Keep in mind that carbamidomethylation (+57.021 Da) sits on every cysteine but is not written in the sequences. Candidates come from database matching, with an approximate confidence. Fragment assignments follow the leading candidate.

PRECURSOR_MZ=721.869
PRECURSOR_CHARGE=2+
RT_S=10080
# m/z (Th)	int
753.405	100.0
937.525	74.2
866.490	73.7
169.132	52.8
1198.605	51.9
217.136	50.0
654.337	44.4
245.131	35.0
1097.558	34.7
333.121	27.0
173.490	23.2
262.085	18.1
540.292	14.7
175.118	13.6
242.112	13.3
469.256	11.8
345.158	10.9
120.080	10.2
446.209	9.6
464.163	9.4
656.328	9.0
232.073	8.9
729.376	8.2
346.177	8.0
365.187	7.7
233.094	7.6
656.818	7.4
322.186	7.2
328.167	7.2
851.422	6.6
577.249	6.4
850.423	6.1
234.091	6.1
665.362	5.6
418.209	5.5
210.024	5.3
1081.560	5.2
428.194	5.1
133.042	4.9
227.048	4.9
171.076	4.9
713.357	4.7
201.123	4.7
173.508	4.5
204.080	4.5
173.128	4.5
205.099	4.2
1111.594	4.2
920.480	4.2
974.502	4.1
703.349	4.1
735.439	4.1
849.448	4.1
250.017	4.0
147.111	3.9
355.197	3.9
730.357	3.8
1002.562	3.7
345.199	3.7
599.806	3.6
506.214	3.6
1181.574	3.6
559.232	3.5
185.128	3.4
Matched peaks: 175.118 = y1+, 322.186 = y2+, 469.256 = y3+, 540.292 = y4+, 654.337 = y5+, 753.405 = y6+, 866.490 = y7+, 937.525 = y8+, 1097.558 = y9+, 1198.605 = y10+, 599.806 = y10++, 245.131 = b2+, 346.177 = b3+, 506.214 = b4+, 577.249 = b5+, 1181.574 = y10-NH3+, 656.328 = y11-H2O++, 656.818 = y11-NH3++, 328.167 = b3-H2O+, 559.232 = b5-H2O+, 217.136 = a2+, 713.357 = precursor-NH3++, 185.128 = internal-AI, 204.080 = internal-CA-CO, 205.099 = internal-MT-CO, 232.073 = internal-CA, 233.094 = internal-MT, 234.091 = internal-TC-CO, 262.085 = internal-TC, 333.121 = internal-TCA, 345.158 = internal-CAI, 446.209 = internal-TCAI, 464.163 = internal-MTCA, 120.080 = immonium F, 133.042 = immonium C(cam)
Sequence: LMTCAIVNAFFR
ID confidence: very high
Mods: only the fixed ones; Formula: C65H103N17O16S2; Intensity explained: 76%; Bond coverage: 10 of 11; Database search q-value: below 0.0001

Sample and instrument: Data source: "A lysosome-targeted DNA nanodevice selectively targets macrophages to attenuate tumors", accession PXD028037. Sample origin: Mus musculus. The proteins underwent trypsin digestion. Instrument and fragmentation method: Orbitrap Fusion Lumos, HCD.